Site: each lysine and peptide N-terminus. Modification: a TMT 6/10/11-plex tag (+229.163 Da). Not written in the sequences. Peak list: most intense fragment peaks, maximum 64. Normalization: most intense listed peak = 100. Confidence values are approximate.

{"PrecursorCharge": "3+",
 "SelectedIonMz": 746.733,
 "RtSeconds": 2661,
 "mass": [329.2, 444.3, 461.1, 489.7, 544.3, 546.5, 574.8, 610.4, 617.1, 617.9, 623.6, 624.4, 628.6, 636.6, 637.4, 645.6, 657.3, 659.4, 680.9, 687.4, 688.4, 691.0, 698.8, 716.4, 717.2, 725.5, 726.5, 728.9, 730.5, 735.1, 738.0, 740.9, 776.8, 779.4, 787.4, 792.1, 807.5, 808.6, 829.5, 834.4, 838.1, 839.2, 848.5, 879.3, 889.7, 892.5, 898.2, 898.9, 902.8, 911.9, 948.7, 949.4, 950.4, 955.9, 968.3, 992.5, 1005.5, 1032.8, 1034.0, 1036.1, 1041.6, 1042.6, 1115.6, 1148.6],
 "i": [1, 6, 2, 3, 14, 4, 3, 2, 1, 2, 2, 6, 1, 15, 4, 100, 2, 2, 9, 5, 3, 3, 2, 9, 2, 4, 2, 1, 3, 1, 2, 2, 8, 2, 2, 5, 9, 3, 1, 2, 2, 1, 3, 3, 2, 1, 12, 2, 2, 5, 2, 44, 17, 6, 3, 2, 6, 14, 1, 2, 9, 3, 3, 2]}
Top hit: VDNEFDQRLLNTFLER
ID confidence: 0.99
PTMs: only the fixed ones
Formula: C96[13C]4H157N26[15N]O31
Matched intensity: 59%
Backbone bonds with an ion: 7 of 15
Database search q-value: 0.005
Source protein: Cytoplasmic dynein 1 heavy chain 1 (DYNC1H1, Q14204)
Protein's organism: Homo sapiens
Observed mass: 2237.177 Da
Order taken from the database: V1-D2, N3-E4, F5-D6, Q7-R8, N11-L14
Peaks accounted for: 779.4 is y6; 1005.5 is y8 +LL; 645.6 is y10²⁺ +QR; 776.8 is y12²⁺ +FD; 898.2 is y14²⁺ +NE; 444.3 is b2 +VD; 687.4 is b4 +NE; 949.4 is b6 +FD; 730.5 is b10²⁺; 968.3 is b14²⁺; 1032.8 is b15²⁺ +E; 636.6 is y10-H2O²⁺; 950.4 is b6+i

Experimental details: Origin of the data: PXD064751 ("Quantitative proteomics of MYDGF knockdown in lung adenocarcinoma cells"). This sample is of Homo sapiens origin. Digestion enzyme: trypsin. Recorded with CID fragmentation (instrument: Orbitrap Fusion Lumos). MS2 resolution: low (0.5 m/z tolerance).